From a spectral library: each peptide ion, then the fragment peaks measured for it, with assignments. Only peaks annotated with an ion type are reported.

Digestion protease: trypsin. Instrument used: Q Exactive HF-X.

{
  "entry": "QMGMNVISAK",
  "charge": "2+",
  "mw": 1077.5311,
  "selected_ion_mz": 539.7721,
  "msms": [[101.070, 314, "a(1)+"], [129.101, 973, "y(1)-H2O+"], [130.086, 609, "y(1)-NH3+"], [147.112, 999, "y(1)+"], [201.122, 368, "y(2)-NH3+"], [218.148, 219, "y(2)+"], [232.111, 201, "a(2)+"], [305.179, 649, "y(3)+"], [418.261, 328, "y(4)+"], [517.331, 207, "y(5)+"], [530.764, 293, "precursor-H2O++"], [631.377, 499, "y(6)+"], [643.260, 261, "b(6)-H2O+"], [644.248, 213, "b(6)-NH3+"], [819.428, 485, "y(8)+"]]
}
Reliability: 0.99

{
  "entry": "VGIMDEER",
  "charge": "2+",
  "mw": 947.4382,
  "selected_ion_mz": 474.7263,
  "msms": [[104.052, 65, "M immonium"], [112.086, 133, "R-NH3 immonium"], [129.101, 160, "a(2)+"], [157.096, 999, "b(2)+"], [158.091, 208, "y(1)-NH3+"], [175.118, 754, "y(1)+"], [304.160, 197, "y(2)+"], [401.214, 67, "b(4)+"], [433.200, 185, "y(3)+"], [548.231, 250, "y(4)+"], [679.269, 619, "y(5)+"], [792.349, 144, "y(6)+"], [849.369, 590, "y(7)+"]]
}
Reliability: 0.99

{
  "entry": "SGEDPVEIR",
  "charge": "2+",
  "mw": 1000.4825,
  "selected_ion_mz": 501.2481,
  "msms": [[102.054, 221, "E immonium"], [117.065, 146, "a(2)+"], [145.060, 307, "b(2)+"], [175.118, 230, "y(1)+"], [274.102, 140, "b(3)+"], [284.086, 40, "internal-GED-H2O"], [288.201, 262, "y(2)+"], [302.095, 66, "internal-GED"], [307.186, 178, "y(5)++"], [389.129, 94, "b(4)+"], [417.244, 117, "y(3)+"], [516.312, 124, "y(4)+"], [613.364, 999, "y(5)+"], [728.385, 196, "y(6)+"], [857.428, 47, "y(7)+"]]
}
Reliability: 0.99

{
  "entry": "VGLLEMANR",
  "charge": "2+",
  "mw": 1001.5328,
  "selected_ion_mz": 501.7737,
  "msms": [[102.055, 184, "E immonium"], [129.102, 539, "a(2)+"], [158.092, 147, "y(1)-NH3+"], [175.118, 999, "y(1)+"], [270.180, 172, "b(3)+"], [360.196, 132, "y(3)+"], [491.240, 254, "y(4)+"], [620.277, 421, "y(5)+"], [733.360, 431, "y(6)+"], [903.466, 290, "y(8)+"]]
}
Reliability: 0.99

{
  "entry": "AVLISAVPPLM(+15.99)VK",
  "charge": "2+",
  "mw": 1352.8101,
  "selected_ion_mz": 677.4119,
  "msms": [[129.102, 168, "y(1)-H2O+"], [130.085, 96, "y(1)-NH3+"], [143.117, 178, "a(2)+"], [147.112, 157, "y(1)+"], [169.133, 50, "internal-VP-CO"], [171.112, 484, "b(2)+"], [173.128, 53, "internal-IS-CO"], [197.127, 49, "internal-VP"], [199.180, 150, "internal-LI-CO"], [201.122, 93, "internal-IS"], [227.174, 65, "internal-LI"], [246.180, 47, "y(2)+"], [258.144, 60, "internal-SAV"], [284.196, 483, "b(3)+"], [371.225, 55, "internal-ISAV"], [393.216, 49, "y(3)+"], [397.282, 43, "b(4)+"], [455.230, 69, "internal-PPLM(+15.99)"], [537.335, 55, "b(6)-H2O+"], [539.354, 39, "y(5)-CH4SO+"], [603.346, 56, "y(5)+"], [636.405, 539, "b(7)-H2O+"], [700.403, 999, "y(6)+"], [735.472, 68, "y(7)-CH4SO+"], [799.474, 155, "y(7)+"], [893.540, 137, "y(9)-CH4SO+"], [957.545, 235, "y(9)+"]]
}
Reliability: 0.99